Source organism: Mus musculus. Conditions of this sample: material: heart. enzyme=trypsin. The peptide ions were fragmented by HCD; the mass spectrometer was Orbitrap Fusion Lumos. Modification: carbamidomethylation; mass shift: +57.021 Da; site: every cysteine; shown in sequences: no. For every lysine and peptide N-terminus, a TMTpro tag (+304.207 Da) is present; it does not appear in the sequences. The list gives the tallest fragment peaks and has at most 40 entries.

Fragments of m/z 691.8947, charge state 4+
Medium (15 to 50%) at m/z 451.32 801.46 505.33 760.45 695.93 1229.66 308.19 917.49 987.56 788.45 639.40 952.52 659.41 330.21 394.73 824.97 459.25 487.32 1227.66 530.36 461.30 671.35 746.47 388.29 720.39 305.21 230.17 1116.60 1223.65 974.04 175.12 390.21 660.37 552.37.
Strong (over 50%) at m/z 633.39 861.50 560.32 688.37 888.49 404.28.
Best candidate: VTQLDPKEEEVSLQGINTR 0.90
Mods: only the fixed ones
Theoretical neutral mass: 2763.5264 Da
Share of listed intensity explained: 72%
Bonds covered: 15 of 18
From protein: Actin-binding protein WASF2 (Wasf2, Q8BH43)
Position in protein: 79-97
Neutral mass: 2763.550 Da
Order not fixed by the main ion series: P6-K7, G15-I16, N17-T18
Ions assigned: 175.12 is y1, 390.21 is y3, 560.32 is y5, 688.37 is y6, 801.46 is y7, 888.49 is y8, 987.56 is y9, 1116.60 is y10, 952.52 is y14++, 404.28 is b1, 505.33 is b2, 633.39 is b3, 746.47 is b4, 861.50 is b5, 695.93 is b7++, 760.45 is b8++, 824.97 is b9++, 671.35 is y6-NH3, 487.32 is b2-H2O, 530.36 is internal-PK, 659.41 is internal-PKE, 788.45 is internal-PKEE, 917.49 is internal-PKEEE, 305.21 is tag ion